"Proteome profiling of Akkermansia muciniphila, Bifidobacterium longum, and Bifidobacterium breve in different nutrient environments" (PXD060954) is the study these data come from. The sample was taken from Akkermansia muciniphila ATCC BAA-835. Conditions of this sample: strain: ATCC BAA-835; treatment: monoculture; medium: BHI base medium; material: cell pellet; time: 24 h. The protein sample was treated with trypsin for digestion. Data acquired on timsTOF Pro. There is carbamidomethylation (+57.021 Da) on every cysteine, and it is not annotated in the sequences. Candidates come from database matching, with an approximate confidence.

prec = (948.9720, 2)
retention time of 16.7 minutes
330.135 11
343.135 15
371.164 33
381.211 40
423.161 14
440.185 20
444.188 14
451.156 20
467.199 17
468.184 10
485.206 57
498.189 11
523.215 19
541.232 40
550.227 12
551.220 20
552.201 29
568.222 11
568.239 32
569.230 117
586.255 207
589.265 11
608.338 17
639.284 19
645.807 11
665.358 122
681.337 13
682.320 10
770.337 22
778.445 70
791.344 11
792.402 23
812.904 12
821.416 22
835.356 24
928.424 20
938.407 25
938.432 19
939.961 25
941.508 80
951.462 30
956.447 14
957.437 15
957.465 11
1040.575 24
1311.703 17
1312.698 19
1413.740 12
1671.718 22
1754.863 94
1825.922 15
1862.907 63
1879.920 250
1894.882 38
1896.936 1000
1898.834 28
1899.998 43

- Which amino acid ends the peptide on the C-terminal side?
  Lysine, K.

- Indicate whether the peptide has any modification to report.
  No, nothing to report.

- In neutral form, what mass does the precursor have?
  1895.929 Da = 2 × (m/z − 1.00728).

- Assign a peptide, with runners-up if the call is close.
  1. AANGGNTPSSVYLGNIYAK, fairly confident, 90%
2. AANGGNTPSSVYLGNLYAK, doubtful, 10%

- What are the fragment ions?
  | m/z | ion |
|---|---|
| 343.135 | int(NGGN) |
| 371.164 | b5 |
| 381.211 | y3 |
| 467.199 | b6-H2O |
| 468.184 | b6-NH3 |
| 485.206 | b6 |
| 568.239 | b7-H2O |
| 569.230 | b7-NH3 |
| 586.255 | b7 |
| 608.338 | y5 |
| 665.358 | y6 |
| 770.337 | b9 |
| 778.445 | y7 |
| 792.402 | y15++ |
| 938.432 | b11-H2O |
| 939.961 | precursor-H2O++ |
| 941.508 | y8 |
| 956.447 | b11 |
| 1040.575 | y9 |
| 1311.703 | y12 |
| 1312.698 | y12 13C |
| 1754.863 | y17 |
| 1825.922 | y18 |
| 1896.936 | precursor |

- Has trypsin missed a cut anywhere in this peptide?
  There are none.

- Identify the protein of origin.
  Sel1 domain protein repeat-containing protein (Amuc_0225, B2UMB9), residues 221 to 239.

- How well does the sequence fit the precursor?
  Since the calculated m/z is 948.9761, the error works out to -4.4 ppm.